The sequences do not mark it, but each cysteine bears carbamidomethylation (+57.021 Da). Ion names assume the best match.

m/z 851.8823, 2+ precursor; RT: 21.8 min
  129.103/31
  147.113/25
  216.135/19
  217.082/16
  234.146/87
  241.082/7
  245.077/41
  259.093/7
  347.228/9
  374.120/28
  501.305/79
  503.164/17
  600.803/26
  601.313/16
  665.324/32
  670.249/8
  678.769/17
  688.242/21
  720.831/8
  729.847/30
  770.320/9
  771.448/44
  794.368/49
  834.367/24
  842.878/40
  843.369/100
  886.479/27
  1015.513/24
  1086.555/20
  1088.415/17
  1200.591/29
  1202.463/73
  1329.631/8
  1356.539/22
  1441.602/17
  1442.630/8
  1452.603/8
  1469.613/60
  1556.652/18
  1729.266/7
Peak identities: 129.103 = y1-18, 147.113 = y1, 216.135 = y2-18, 217.082 = a2, 234.146 = y2, 241.082 = int. EE-18, 245.077 = b2, 259.093 = int. EE, 347.228 = y3, 374.120 = b3, 501.305 = y5, 503.164 = b4, 600.803 = y11(2+), 665.324 = y12(2+), 670.249 = b12-17(2+), 678.769 = b12(2+), 688.242 = b6, 729.847 = y13(2+), 770.320 = b14-17(2+), 771.448 = y7, 794.368 = y14(2+), 842.878 = precursor-18(2+), 843.369 = precursor-17(2+), 886.479 = y8, 1015.513 = y9, 1086.555 = y10, 1088.415 = b9, 1200.591 = y11, 1202.463 = b10, 1329.631 = y12, 1356.539 = b12, 1452.603 = b13-17, 1469.613 = b13, 1556.652 = b14
Best candidate: DEEENAEDRNPGLSK, probability 99%
Monoisotopic mass: 1701.7442 Da | Cleavages seen: 13 of 14 | Observed mass: 1701.750 Da | Order not fixed by the main ion series: P11-G12

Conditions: The sample is from Homo sapiens. Which fragmentation method? HCD.